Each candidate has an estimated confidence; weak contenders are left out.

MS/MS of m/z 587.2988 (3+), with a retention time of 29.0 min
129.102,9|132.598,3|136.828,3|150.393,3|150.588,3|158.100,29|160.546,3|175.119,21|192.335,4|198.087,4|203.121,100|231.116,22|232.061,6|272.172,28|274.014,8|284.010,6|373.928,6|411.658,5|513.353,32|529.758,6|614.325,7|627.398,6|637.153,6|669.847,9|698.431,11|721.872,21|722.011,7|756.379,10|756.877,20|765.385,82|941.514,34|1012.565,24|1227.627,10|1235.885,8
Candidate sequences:
  MVSSQNTANEANPLKR 99%
Formula: C71H122N24O26S
Calculated monoisotopic mass: 1758.8683 Da
Precursor mass error: +3.6 ppm
Bonds covered: 9 of 15
Protein: Transcription initiation factor TFIID subunit 9B (TAF9B, Q9HBM6)
Organism: Homo sapiens
Precursor neutral mass: 1758.875 Da
Fragment ions:
129.102,9 "unassigned"|132.598,3 "unassigned"|136.828,3 "unassigned"|150.393,3 "unassigned"|150.588,3 "unassigned"|158.100,29 "unassigned"|160.546,3 "unassigned"|175.119,21 "y1+"|192.335,4 "unassigned"|198.087,4 "unassigned"|203.121,100 "a2+"|231.116,22 "b2+"|232.061,6 "unassigned"|272.172,28 "unassigned"|274.014,8 "unassigned"|284.010,6 "unassigned"|373.928,6 "unassigned"|411.658,5 "unassigned"|513.353,32 "y4+"|529.758,6 "unassigned"|614.325,7 "y11++"|627.398,6 "y5+"|637.153,6 "unassigned"|669.847,9 "y12-NH3++"|698.431,11 "y6+"|721.872,21 "y13++"|722.011,7 "unassigned"|756.379,10 "y14-H2O++"|756.877,20 "y14-NH3++"|765.385,82 "y14++"|941.514,34 "y8+"|1012.565,24 "y9+"|1227.627,10 "y11+"|1235.885,8 "unassigned"

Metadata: The sample was prepared from Homo sapiens. Fragmentation type: HCD.